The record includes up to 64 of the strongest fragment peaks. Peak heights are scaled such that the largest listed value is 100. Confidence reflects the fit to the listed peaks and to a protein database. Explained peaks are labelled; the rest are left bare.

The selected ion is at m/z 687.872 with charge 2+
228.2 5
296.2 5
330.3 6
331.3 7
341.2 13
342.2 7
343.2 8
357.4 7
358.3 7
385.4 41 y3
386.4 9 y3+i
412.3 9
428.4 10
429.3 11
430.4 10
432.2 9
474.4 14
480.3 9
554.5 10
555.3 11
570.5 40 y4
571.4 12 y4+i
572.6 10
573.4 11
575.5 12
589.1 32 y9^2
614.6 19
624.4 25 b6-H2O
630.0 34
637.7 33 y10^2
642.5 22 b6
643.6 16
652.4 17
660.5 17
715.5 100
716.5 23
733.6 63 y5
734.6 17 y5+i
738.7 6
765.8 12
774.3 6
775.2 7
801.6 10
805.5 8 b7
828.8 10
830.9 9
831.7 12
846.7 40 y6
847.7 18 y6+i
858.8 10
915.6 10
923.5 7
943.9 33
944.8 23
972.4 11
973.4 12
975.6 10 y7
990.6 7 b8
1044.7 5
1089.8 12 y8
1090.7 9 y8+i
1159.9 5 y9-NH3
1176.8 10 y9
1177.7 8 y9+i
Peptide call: TPSNELYK(cam)PLR
Match probability: 90%
Not ruled out: none found
Modifications: carbamidomethylation on K8; Theoretical neutral mass: 1373.7303 Da; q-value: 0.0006; Taxon: Homo sapiens; Measured neutral mass: 1373.729 Da

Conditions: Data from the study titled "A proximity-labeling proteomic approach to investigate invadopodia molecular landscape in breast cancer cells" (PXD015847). The sample derives from Homo sapiens. Recorded for this sample: strain: MDA-MB-231; material: cells; extract: avidin pulldown of biotinylated proteins. Digested with trypsin. MS/MS acquired on LTQ Orbitrap Velos. Expect fragment mass errors of up to 0.5 m/z.